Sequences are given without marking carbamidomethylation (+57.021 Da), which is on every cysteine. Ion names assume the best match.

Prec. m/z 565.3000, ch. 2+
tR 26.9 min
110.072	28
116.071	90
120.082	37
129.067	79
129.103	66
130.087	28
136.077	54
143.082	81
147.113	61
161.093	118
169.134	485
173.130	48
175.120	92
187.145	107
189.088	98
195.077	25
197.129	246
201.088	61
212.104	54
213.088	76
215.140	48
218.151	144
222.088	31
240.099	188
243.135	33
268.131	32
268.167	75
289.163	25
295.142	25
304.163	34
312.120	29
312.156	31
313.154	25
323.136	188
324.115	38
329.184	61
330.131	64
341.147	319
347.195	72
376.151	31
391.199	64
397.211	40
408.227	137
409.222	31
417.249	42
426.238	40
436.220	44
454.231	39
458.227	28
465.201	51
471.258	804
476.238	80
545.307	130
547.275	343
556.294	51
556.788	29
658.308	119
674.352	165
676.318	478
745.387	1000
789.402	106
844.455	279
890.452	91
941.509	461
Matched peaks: a_2 = 161.093, int(PV-CO) = 169.134, y_1 = 175.120, b_2 = 189.088, int(PV) = 197.129, int(AE) = 201.088, int(IE-CO) = 215.140, int(IE) = 243.135, b_3-H2O = 268.131, int(PVA) = 268.167, y_2 = 304.163, int(PVAE) = 397.211, y_3 = 417.249, y_8^2 = 471.258, y_4 = 545.307, precursor-H2O^2 = 556.294, precursor-NH3^2 = 556.788, y_5 = 674.352, y_6 = 745.387, y_7 = 844.455, y_8 = 941.509
Assignment: STPVAEQIER
Confidence in the match: 99%
Modified residues: none; Formula: C47H80N14O18; Calculated mass: 1128.5775 Da; Cleavages seen: 8 of 9; From protein: Drebrin (DBN1, Q16643); Residues: 345-354

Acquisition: The material is from Homo sapiens. Fragmentation type: HCD.